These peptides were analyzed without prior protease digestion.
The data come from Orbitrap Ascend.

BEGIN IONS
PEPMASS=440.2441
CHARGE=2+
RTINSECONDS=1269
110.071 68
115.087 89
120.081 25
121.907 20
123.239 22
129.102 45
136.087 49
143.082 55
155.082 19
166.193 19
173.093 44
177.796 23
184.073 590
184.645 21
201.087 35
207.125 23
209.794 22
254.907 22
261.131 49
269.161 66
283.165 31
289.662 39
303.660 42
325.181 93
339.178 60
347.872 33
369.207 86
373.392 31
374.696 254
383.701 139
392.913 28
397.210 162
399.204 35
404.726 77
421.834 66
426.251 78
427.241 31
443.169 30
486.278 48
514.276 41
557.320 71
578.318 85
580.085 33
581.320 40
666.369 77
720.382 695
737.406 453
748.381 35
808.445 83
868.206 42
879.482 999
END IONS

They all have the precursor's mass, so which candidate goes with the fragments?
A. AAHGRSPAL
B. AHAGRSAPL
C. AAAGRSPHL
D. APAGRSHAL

AAAGRSPHL, option C.

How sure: 0.99
Identified fragments:
immonium H	110.071
a2	115.087
b2	143.082
y2	269.161
y7++	369.207
b8++	374.696
y8++	404.726
b5	427.241
a6	486.278
b6	514.276
y6	666.369
y7-NH3	720.382
y7	737.406
b8	748.381
y8	808.445
p	879.482